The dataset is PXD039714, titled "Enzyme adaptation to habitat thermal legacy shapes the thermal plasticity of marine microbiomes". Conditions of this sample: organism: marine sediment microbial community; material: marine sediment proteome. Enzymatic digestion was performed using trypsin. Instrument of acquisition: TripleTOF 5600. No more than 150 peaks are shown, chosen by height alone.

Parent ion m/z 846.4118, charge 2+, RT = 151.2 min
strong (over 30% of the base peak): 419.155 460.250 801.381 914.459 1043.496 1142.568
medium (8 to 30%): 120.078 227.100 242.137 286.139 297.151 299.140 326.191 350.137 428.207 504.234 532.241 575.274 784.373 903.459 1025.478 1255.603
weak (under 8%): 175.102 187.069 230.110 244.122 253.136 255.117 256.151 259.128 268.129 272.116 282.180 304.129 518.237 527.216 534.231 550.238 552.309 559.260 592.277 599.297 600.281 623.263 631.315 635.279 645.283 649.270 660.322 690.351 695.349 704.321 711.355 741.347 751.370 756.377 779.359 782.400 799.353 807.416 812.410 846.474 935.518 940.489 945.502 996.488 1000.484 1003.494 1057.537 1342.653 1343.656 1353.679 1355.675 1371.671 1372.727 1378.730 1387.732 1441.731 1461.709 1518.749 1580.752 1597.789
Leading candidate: DSFSLVELPEDGLDR, probability 99%
Elemental formula: C73H114N18O28
Calculated monoisotopic mass: 1690.8050 Da
Share of listed intensity explained: 47%
Residues whose order the peaks leave open: D1-F3, S4-L5, G12-R15
Matched peaks: 120.078 [immonium F] | 286.139 [int. DGL] | 350.137 [b3] | 419.155 [b4-H2O] | 460.250 [y4] | 532.241 [b5-H2O] | 575.274 [y5] | 631.315 [b6-H2O] | 704.321 [y6] | 801.381 [y7] | 914.459 [y8] | 1025.478 [y9-H2O] | 1043.496 [y9] | 1142.568 [y10]